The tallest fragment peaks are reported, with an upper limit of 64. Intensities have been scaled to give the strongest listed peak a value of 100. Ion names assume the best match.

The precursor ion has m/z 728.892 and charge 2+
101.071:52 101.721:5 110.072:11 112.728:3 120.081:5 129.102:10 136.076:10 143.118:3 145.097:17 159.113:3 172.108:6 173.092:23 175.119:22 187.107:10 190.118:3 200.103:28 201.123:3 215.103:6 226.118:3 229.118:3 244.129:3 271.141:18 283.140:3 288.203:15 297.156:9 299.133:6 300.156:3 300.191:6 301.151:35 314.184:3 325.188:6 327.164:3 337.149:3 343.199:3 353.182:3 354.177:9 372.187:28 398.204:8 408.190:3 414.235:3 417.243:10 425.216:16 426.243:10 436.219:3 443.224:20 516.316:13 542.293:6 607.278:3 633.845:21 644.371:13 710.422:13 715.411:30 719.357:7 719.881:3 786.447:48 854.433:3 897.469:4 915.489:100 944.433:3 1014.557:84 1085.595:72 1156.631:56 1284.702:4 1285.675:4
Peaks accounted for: {"175.119": "y1 +R", "288.203": "y2 +L", "417.243": "y3 +E", "516.316": "y4 +V", "644.371": "y5 +Q", "715.411": "y6 +A", "786.447": "y7 +A", "915.489": "y8 +E", "1014.557": "y9 +V", "1085.595": "y10 +A", "1156.631": "y11 +A", "1284.702": "y12 +Q", "173.092": "b2 +TA", "301.151": "b3 +Q", "372.187": "b4 +A", "443.224": "b5 +A", "542.293": "b6 +V", "633.845": "y12-H2O++", "283.140": "b3-H2O", "354.177": "b4-H2O", "425.216": "b5-H2O", "145.097": "a2", "719.881": "precursor-H2O++", "172.108": "internal AQ-CO", "200.103": "internal AQ", "201.123": "internal VE-CO", "229.118": "internal VE", "271.141": "internal AQA", "300.156": "internal AVE", "101.071": "Q immonium"}
Best match: TAQAAVEAAQVELR
Certainty: 0.99
Other contenders: nothing close
Mods: none; Calculated mass: 1455.7682 Da; Taxon: Paracoccus denitrificans

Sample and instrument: The material is from Paracoccus denitrificans SD1. Recorded for this sample: material: cells. Protein cleavage by trypsin. Mass spectrometer: Orbitrap Exploris 480. Fragmentation method: HCD.